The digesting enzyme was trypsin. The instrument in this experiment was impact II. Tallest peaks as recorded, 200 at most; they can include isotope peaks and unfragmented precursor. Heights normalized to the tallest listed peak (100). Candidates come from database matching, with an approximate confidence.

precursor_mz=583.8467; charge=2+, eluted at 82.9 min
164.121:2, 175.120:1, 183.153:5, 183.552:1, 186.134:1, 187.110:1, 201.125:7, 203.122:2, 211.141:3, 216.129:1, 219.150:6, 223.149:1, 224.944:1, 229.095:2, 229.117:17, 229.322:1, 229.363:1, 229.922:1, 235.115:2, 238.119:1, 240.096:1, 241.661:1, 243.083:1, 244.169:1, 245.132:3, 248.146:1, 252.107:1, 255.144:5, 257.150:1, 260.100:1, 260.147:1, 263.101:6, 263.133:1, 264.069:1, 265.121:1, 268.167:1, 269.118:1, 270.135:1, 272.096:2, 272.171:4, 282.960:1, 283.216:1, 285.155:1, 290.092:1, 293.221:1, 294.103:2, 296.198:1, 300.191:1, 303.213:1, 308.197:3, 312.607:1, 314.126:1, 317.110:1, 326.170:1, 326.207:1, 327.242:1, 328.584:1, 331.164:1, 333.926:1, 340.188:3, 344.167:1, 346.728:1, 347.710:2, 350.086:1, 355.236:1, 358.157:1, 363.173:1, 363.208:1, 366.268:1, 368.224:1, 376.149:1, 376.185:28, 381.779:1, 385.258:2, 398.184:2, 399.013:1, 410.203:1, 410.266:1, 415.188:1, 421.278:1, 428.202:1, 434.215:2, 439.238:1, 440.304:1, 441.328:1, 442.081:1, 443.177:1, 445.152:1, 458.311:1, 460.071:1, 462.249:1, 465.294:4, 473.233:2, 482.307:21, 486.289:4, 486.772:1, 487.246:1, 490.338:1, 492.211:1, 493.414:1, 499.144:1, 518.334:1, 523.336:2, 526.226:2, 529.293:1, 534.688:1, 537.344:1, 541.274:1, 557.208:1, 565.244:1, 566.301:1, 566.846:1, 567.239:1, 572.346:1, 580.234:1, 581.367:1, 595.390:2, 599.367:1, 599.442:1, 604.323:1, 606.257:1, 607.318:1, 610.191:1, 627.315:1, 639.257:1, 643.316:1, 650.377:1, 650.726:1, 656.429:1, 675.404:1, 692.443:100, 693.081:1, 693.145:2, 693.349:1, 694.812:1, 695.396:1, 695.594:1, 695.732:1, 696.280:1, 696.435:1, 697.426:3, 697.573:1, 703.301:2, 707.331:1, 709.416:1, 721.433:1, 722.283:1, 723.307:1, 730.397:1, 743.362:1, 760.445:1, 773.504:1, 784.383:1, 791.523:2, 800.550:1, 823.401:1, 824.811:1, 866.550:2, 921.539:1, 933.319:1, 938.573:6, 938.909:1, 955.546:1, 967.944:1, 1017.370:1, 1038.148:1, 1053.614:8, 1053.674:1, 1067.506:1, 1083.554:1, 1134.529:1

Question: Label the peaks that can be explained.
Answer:
| m/z | ion |
|---|---|
| 175.120 | y_1 |
| 272.171 | y_2 |
| 385.258 | y_3 |
| 482.307 | y_4 |
| 595.390 | y_5 |
| 692.443 | y_6 |
| 346.728 | y_6^2+ |
| 938.573 | y_8 |
| 1053.614 | y_9 |
| 229.117 | b_2 |
| 376.185 | b_3 |
| 255.144 | y_2-17 |
| 368.224 | y_3-17 |
| 201.125 | a_2 |
| 211.141 | int(PI) |
| 263.101 | int(DF) |
| 308.197 | int(PIP) |
| 421.278 | int(PIPL) |
| 518.334 | int(PIPLP) |

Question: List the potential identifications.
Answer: IDFVPIPLPR
Chance of being right: 99%
Other contenders: none close

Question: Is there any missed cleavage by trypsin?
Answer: There are none.

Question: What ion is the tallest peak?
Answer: For m/z 692.443, the assignment is y_6: the last 6 residues (PIPLPR), charge 1+.

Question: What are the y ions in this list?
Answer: y1, y2, y3, y4, y5, y6, y8 and y9.

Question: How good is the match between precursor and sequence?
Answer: Computed m/z 583.8502, giving -6.1 ppm error.